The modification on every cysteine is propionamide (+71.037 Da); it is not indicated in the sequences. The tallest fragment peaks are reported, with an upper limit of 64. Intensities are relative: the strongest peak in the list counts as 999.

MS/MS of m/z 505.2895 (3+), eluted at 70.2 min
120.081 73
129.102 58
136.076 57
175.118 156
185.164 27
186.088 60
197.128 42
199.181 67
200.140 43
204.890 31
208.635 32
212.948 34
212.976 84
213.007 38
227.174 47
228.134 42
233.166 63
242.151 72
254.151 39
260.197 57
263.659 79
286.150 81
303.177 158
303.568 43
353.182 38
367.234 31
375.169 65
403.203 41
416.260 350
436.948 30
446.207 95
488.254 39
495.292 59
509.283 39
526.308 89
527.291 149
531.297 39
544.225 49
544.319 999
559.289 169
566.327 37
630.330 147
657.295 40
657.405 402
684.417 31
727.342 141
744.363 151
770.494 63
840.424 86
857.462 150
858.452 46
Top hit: AGVM(ox)ALANLLQIQR
P(correct): 99%
Modifications: oxidation on M4; Monoisotopic mass: 1512.8446 Da; Error: +1.3 ppm; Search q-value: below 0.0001; Protein match: RNA transcription, translation and transport factor protein (RTRAF, A0AAA9SEF9); Location: 151-164; Observed mass: 1512.847 Da; Order not fixed by the main ion series: A1-V3
Assigned peaks: y1 175.12; y2 303.18; y3 416.26; y3++ 208.64; y4 544.32; y5 657.41; y6 770.49; b3 228.13; b4 375.17; b5 446.21; b6 559.29; b7 630.33; b8 744.36; b9 857.46; y2-NH3 286.15; y4-NH3 527.29; y9-NH3++ 526.31; b6-CH4SO 495.29; b7-CH4SO 566.33; b8-NH3 727.34; b9-NH3 840.42; a3 200.14; a6 531.30; int AN 186.09; int LL-CO 199.18; int LL 227.17; int LQ 242.15; int M(ox)ALA 403.20

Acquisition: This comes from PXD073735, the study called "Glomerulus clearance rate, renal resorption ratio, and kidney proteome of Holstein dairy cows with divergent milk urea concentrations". The sample was taken from Bos taurus. The sample: strain: German Holstein; material: kidney cortex and medulla; medium: total mixed ration, 15% crude protein. Digestion was done with trypsin. MS instrument: Q Exactive HF.